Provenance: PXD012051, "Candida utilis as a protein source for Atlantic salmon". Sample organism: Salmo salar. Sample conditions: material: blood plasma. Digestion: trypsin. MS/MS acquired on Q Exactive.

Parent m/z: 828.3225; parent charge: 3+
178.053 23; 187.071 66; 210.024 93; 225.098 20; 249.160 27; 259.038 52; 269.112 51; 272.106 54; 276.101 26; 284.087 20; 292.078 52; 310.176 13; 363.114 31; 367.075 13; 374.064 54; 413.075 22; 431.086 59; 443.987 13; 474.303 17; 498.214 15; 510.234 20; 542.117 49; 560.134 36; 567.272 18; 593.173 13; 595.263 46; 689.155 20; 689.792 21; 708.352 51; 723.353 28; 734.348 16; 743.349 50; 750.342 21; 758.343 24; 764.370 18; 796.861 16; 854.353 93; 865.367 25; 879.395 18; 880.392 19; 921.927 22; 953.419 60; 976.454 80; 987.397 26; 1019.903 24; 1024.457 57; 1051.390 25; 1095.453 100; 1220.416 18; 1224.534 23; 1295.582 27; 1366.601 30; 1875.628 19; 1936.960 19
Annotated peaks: {"269.112": "y2 +YS", "879.395": "y7", "976.454": "y8 +P", "743.349": "y12++", "259.038": "b2 +C(+39.99)D", "374.064": "b3 +D", "431.086": "b4 +G", "560.134": "b5 +E", "1051.390": "b17++", "734.348": "y12-H2O++", "880.392": "y14-NH3++", "953.419": "y15-H2O++", "413.075": "b4-H2O", "542.117": "b5-H2O", "689.155": "b6-H2O", "498.214": "internal IC(+57.02)SH", "595.263": "internal PIC(+57.02)SH", "708.352": "internal PIC(+57.02)SHL"}
Peptide call: C(+39.99)DDGEM(+15.99)QYEDHKPIC(+57.02)SHLYS
Confidence: tentative
Neutral mass: 2481.946 Da